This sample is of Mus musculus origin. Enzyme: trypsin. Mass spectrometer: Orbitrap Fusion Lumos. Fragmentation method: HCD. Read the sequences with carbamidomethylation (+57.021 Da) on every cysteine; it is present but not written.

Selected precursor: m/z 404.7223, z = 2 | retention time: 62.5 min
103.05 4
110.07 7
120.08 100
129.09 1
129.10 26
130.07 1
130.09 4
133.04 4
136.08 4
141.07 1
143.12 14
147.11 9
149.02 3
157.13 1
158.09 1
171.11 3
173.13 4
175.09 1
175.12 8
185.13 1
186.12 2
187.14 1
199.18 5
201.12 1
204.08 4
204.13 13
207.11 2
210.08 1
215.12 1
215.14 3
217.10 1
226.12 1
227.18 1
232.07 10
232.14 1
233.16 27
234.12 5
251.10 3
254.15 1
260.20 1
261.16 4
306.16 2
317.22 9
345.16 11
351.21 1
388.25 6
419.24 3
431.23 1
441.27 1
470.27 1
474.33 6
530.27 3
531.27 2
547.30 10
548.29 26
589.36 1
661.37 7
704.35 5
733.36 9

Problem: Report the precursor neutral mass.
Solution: In daltons, 807.430, from (m/z − 1.00728) × 2.

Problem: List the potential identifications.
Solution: FLCALGK - confident, 99%

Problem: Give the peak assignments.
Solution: imm. F (120.08) | y(1)-H2O (129.10) | y(1)-NH3 (130.09) | imm. C(cam) (133.04) | int LG-CO (143.12) | y(1) (147.11) | int AL-CO (157.13) | int LG (171.11) | int AL (185.13) | y(2)-H2O (186.12) | int CA-CO (204.08) | y(2) (204.13) | int CA (232.07) | a(2) (233.16) | b(2) (261.16) | y(3) (317.22) | int LCA (345.16) | y(4) (388.25) | y(5) (548.29) | y(6) (661.37)

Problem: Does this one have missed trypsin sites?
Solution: Zero.

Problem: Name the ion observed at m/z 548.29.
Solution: The m/z 548.29 peak is y(5), meaning the last 5 residues (CALGK), charge 1+.

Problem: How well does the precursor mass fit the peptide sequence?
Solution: That is an error of -1.5 ppm, since the calculated m/z is 404.7229.